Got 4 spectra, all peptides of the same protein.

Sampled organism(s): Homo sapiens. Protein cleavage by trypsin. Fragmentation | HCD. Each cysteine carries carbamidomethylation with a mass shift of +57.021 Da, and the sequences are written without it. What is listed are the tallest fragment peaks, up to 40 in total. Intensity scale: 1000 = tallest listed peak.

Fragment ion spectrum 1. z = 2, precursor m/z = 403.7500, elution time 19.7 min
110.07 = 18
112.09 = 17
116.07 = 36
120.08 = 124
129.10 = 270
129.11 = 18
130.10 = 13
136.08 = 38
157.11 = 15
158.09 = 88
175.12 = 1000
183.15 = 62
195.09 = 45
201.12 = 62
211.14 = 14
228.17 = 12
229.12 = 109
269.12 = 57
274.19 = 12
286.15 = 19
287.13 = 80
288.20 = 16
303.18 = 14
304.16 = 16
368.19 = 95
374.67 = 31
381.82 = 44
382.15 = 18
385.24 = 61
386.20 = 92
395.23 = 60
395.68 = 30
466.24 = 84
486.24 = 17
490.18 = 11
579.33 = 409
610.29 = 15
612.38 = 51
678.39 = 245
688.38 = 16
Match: KVLYQR [99%]
Ions assigned: 175.12 y1+; 303.18 y2+; 466.24 y3+; 579.33 y4+; 678.39 y5+; 228.17 b2+; 157.11 y1-H2O+; 158.09 y1-NH3+; 286.15 y2-NH3+; 211.14 b2-NH3+; 395.23 p-NH3++; 112.09 R-NH3 immonium; 136.08 Y immonium

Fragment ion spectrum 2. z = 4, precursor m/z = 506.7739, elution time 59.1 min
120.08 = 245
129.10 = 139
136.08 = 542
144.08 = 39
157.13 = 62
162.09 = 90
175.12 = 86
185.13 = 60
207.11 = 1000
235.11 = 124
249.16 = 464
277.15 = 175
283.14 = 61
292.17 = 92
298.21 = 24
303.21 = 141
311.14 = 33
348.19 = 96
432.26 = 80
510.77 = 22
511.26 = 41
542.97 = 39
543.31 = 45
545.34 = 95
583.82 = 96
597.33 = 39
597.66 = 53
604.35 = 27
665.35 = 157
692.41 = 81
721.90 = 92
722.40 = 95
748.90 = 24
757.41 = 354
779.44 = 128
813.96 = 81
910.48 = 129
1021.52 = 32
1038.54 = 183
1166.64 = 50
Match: SFYLALYKQMSFLEKR [99%]
Ions assigned: 175.12 y1+; 303.21 y2+; 432.26 y3+; 545.34 y4+; 692.41 y5+; 779.44 y6+; 910.48 y7+; 1038.54 y8+; 1166.64 y9+; 583.82 y9++; 665.35 y10++; 721.90 y11++; 757.41 y12++; 813.96 y13++; 542.97 y13+++; 597.33 y14+++; 235.11 b2+; 1021.52 y8-NH3+; 510.77 y8-H2O++; 748.90 y12-NH3++; 207.11 a2+; 157.13 internal-LA-CO; 185.13 internal-LA; 249.16 internal-YL-CO; 277.15 internal-YL; 283.14 internal-FY-CO; 292.17 internal-YK; 298.21 internal-LAL; 311.14 internal-FY; 348.19 internal-YLA; 120.08 F immonium; 136.08 Y immonium; 543.31 y13+++ isotope; 597.66 y14+++ isotope; 722.40 y11++ isotope

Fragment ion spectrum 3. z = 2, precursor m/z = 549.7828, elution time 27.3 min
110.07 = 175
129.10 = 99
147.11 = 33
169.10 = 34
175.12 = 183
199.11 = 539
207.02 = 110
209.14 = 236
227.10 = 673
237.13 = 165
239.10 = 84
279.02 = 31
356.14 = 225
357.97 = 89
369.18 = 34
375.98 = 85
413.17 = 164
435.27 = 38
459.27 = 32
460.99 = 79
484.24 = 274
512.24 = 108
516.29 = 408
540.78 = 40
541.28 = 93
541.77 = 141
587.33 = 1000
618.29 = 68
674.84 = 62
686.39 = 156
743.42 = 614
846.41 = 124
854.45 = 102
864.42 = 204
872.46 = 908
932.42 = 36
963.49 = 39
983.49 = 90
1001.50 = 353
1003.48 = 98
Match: PEEGVAGGLNR [99%]
Ions assigned: 175.12 y1+; 459.27 y4+; 516.29 y5+; 587.33 y6+; 686.39 y7+; 743.42 y8+; 872.46 y9+; 1001.50 y10+; 227.10 b2+; 356.14 b3+; 413.17 b4+; 512.24 b5+; 854.45 y9-H2O+; 983.49 y10-H2O+; 199.11 a2+; 484.24 a5+; 540.78 p-H2O++

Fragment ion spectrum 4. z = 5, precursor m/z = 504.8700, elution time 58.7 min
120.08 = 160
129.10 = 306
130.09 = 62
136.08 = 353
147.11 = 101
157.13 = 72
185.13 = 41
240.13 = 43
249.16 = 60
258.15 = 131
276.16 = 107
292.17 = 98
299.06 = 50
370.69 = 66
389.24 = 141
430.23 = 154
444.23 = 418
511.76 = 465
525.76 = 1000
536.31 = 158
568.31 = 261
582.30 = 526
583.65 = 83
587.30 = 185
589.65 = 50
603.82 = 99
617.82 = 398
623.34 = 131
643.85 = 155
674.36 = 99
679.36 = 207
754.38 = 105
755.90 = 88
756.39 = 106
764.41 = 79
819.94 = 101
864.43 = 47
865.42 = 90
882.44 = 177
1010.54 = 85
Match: RPENRSFYLALYKQMSFLEK [99%]
Ions assigned: 147.11 y1+; 276.16 y2+; 389.24 y3+; 536.31 y4+; 623.34 y5+; 754.38 y6+; 882.44 y7+; 1010.54 y8+; 587.30 y9++; 643.85 y10++; 679.36 y11++; 756.39 y18+++; 370.69 b6++; 444.23 b7++; 525.76 b8++; 582.30 b9++; 617.82 b10++; 674.36 b11++; 755.90 b12++; 819.94 b13++; 589.65 b14+++; 129.10 y1-H2O+; 130.09 y1-NH3+; 258.15 y2-H2O+; 864.43 y7-H2O+; 865.42 y7-NH3+; 157.13 internal-LA-CO; 185.13 internal-LA; 292.17 internal-YK; 120.08 F immonium; 136.08 Y immonium

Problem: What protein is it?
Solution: Ribosome quality control complex subunit TCF25 (TCF25, Q9BQ70).

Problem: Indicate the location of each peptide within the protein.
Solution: RPENRSFYLALYKQMSFLEK (337-356), SFYLALYKQMSFLEKR (342-357), KVLYQR (545-550), PEEGVAGGLNR (628-638).

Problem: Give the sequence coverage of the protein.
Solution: Of 676 residues, they cover 38 (6%).